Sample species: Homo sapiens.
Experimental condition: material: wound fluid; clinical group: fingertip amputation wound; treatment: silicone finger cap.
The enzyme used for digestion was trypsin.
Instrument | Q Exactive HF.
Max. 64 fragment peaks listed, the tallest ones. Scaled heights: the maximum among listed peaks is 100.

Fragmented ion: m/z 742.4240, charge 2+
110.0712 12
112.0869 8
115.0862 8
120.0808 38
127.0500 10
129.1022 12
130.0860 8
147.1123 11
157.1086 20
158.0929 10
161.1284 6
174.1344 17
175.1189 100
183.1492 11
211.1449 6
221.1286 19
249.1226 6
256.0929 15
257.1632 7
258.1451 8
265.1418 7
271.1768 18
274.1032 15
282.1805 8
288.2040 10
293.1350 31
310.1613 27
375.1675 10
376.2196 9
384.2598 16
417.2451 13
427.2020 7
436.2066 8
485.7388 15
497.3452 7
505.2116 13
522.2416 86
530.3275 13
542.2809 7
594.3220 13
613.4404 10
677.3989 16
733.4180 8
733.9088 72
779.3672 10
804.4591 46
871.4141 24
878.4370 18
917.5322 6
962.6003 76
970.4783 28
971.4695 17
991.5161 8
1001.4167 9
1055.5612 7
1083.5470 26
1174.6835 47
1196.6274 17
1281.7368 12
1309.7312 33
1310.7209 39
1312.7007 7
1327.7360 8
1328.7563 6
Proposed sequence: RH(+15.99)PDYSVVLLLR
How sure: good, 90%
Modified residues: oxidation on H2 | Formula: C67H110N20O18 | Calculated monoisotopic mass: 1482.8307 Da | Matched intensity: 66% | Protein's organism: Homo sapiens | Observed mass: 1482.833 Da
Peaks accounted for:
* 110.0712 = Imm-H
* 112.0869 = Imm-R-NH3
* 157.1086 = y1-H2O
* 158.0929 = y1-NH3
* 175.1189 = y1
* 271.1768 = y2-NH3
* 288.2040 = y2
* 293.1350 = b2-NH3
* 310.1613 = b2
* 384.2598 = y3-NH3
* 427.2020 = b7-H2O(2+)
* 436.2066 = b7(2+)
* 485.7388 = b8(2+)
* 497.3452 = y4-NH3
* 505.2116 = b4-NH3
* 522.2416 = b4
* 542.2809 = b9(2+)
* 613.4404 = y5
* 733.4180 = precursor-H2O(2+)
* 733.9088 = precursor-NH3(2+)
* 871.4141 = b7
* 962.6003 = y8
* 970.4783 = b8
* 1055.5612 = a9
* 1083.5470 = b9
* 1174.6835 = y10
* 1196.6274 = b10
* 1281.7368 = a11
* 1309.7312 = b11
* 1310.7209 = y11-NH3
* 1327.7360 = y11